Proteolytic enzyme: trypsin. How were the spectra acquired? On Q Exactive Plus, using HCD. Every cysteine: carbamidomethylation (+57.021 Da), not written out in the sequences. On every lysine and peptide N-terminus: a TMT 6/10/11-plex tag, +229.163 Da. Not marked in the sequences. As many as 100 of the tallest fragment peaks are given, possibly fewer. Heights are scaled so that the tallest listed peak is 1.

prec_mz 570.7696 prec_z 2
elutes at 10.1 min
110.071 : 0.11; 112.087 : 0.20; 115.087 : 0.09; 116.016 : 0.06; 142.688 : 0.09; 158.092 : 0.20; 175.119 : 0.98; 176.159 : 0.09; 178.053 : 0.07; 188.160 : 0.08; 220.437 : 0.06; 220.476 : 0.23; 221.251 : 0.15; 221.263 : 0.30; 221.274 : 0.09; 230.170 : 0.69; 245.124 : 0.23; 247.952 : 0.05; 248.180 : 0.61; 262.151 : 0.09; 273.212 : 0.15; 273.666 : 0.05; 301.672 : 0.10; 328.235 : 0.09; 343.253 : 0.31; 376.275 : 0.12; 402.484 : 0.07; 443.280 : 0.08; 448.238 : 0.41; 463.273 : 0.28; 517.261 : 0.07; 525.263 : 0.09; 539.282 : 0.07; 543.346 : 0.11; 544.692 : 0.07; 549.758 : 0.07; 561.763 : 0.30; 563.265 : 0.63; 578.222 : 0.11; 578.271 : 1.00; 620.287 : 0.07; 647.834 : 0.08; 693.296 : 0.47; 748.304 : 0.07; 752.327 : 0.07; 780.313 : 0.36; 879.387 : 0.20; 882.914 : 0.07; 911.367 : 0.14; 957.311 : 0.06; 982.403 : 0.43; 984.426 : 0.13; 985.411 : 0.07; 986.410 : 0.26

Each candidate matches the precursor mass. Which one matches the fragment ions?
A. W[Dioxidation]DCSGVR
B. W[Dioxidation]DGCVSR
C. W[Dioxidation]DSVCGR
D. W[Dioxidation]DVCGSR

Answer: B, W[Dioxidation]DGCVSR. How many b and y ions match? 5 for A, 9 for B, 5 for C and 7 for D.

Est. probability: 90%
Annotated peaks: [(175.119, "y(1)"), (262.151, "y(2)"), (578.271, "y(5)"), (693.296, "y(6)"), (448.238, "b(1)"), (563.265, "b(2)"), (620.287, "b(3)"), (780.313, "b(4)"), (879.387, "b(5)"), (158.092, "y(1)-NH3"), (245.124, "y(2)-NH3"), (752.327, "a(4)"), (561.763, "parent-H2O^2+"), (112.087, "immonium R-NH3"), (230.170, "cleaved tag")]